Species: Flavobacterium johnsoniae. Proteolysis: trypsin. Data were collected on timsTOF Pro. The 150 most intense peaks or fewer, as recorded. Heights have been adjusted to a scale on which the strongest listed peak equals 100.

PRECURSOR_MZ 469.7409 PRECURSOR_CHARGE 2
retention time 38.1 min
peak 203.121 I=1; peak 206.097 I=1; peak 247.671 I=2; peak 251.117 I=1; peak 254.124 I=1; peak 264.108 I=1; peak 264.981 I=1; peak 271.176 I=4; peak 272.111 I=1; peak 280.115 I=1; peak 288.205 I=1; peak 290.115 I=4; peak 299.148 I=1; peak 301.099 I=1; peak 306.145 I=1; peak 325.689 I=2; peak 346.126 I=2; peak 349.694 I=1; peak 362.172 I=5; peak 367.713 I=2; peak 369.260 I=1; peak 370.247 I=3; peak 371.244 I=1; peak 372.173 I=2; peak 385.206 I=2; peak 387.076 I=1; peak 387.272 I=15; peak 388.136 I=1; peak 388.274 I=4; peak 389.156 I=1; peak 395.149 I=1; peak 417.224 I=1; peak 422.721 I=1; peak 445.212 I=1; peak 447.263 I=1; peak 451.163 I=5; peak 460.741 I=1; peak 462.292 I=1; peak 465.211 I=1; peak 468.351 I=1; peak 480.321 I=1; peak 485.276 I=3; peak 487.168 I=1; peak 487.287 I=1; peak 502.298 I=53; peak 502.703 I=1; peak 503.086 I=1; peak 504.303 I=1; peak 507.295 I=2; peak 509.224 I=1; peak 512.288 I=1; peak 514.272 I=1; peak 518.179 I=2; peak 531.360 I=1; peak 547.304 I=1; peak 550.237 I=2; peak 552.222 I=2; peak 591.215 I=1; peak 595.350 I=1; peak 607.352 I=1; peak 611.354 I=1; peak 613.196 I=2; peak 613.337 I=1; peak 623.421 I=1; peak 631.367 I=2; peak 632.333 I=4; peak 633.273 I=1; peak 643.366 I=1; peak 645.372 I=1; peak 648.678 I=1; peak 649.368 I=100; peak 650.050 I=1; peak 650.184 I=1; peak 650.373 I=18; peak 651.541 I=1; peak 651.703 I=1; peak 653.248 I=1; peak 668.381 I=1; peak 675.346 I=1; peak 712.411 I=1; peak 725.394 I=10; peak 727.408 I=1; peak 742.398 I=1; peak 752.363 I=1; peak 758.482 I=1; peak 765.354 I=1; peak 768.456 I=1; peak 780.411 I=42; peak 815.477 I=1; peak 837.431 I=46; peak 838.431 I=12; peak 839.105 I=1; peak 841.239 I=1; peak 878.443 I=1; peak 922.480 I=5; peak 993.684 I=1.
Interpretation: TGMFDVIR
Conf.: 0.99
Elemental formula: C41H67N11O12S | Calculated mass: 937.4691 Da | Mass error: -2.0 ppm
Labelled peaks: 271.176 [y2-17], 272.111 [b3-18], 288.205 [y2], 290.115 [b3], 362.172 [internal FDV], 369.260 [y3-18], 370.247 [y3-17], 387.272 [y3], 388.274 [y3 iso1], 451.163 [internal GMFD], 460.741 [parent-18^2], 485.276 [y4-17], 502.298 [y4], 552.222 [b5], 631.367 [y5-18], 632.333 [y5-17], 633.273 [b6-18], 649.368 [y5], 650.373 [y5 iso1], 780.411 [y6], 837.431 [y7], 838.431 [y7 iso1]